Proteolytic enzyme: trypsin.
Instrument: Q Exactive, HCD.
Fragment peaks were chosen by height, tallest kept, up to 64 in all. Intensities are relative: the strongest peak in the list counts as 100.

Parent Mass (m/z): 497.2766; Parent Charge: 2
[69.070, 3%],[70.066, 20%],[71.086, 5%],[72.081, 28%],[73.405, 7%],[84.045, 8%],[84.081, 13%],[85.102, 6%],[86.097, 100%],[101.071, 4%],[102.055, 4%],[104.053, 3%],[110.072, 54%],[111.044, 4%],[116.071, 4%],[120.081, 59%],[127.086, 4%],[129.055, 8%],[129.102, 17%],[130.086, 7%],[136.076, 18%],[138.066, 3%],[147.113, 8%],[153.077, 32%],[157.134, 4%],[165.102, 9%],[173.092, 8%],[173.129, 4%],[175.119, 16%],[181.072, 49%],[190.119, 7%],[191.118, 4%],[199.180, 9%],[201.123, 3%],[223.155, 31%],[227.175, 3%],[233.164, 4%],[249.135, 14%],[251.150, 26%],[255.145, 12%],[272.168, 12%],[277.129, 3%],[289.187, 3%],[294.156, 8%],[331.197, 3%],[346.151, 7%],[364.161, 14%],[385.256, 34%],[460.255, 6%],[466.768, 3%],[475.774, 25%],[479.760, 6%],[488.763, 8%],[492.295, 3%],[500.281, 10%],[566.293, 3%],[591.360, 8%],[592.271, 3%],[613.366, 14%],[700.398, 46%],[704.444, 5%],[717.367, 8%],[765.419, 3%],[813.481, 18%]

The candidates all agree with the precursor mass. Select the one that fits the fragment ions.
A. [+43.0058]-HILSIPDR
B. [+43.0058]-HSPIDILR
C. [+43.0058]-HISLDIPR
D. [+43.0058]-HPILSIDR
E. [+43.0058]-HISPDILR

Answer: C
b and y ions matched to peaks: 6 for A, 3 for B, 9 for C, 3 for D and 6 for E.

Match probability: 0.90
Identified fragments:
175.119	y1 +R
272.168	y2 +P
385.256	y3 +I
500.281	y4 +D
613.366	y5 +L
700.398	y6 +S
813.481	y7 +I
181.072	b1 +[+43.0058]-H
294.156	b2 +I
255.145	y2-NH3
153.077	a1
488.763	precursor-NH3^2+
173.129	int IS-CO
201.123	int IS
70.066	imm. P
86.097	imm. L/I
110.072	imm. H